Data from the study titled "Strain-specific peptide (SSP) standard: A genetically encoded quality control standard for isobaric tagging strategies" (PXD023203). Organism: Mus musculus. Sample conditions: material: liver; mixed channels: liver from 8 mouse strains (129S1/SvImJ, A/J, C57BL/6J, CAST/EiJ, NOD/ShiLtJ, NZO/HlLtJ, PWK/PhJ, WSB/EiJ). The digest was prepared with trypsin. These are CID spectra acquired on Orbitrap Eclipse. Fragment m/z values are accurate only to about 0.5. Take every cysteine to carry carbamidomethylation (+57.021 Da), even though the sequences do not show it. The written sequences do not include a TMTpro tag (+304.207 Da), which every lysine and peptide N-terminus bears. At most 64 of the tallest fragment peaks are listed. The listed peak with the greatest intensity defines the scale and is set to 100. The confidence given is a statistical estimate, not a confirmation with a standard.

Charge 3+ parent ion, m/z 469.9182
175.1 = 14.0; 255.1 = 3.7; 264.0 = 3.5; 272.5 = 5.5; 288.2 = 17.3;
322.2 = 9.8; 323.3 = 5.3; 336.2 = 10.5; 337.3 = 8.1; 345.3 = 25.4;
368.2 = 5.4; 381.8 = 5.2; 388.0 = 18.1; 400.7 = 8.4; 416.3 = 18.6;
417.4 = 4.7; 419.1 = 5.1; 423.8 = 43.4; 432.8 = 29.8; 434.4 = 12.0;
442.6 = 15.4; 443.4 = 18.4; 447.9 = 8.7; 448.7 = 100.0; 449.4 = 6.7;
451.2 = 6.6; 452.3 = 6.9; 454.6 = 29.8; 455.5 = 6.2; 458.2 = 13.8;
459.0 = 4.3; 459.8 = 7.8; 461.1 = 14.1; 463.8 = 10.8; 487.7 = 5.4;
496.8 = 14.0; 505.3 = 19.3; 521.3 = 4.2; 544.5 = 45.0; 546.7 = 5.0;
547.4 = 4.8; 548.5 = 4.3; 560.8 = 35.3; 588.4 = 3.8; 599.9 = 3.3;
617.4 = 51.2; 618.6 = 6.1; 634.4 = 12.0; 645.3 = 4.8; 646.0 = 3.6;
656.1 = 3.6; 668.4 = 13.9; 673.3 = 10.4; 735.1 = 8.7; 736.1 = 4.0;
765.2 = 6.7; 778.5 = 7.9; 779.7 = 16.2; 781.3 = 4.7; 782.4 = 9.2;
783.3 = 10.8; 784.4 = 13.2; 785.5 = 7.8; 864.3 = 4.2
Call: EAT[Formyl]TEQQLR 0.50; alternatively EATT[Formyl]EQQLR 0.35
Source protein: Betaine--homocysteine S-methyltransferase 1 (Bhmt, O35490)
Taxon: Mus musculus
Neutral mass: 1406.733 Da
Explained peaks under the best match:
mz,ion
175.1,y(1)
288.2,y(2)
368.2,b(4)++
388.0,y(6)++
416.3,y(3)
417.4,y(3) M+1
423.8,b(5)-H2O++
432.8,b(5)++
434.4,b(1)
443.4,y(7)-H2O++
452.3,y(7)++
496.8,b(6)++
505.3,b(2)
544.5,y(4)
560.8,b(7)++
617.4,b(8)++
634.4,b(3)
673.3,y(5)
864.3,b(5)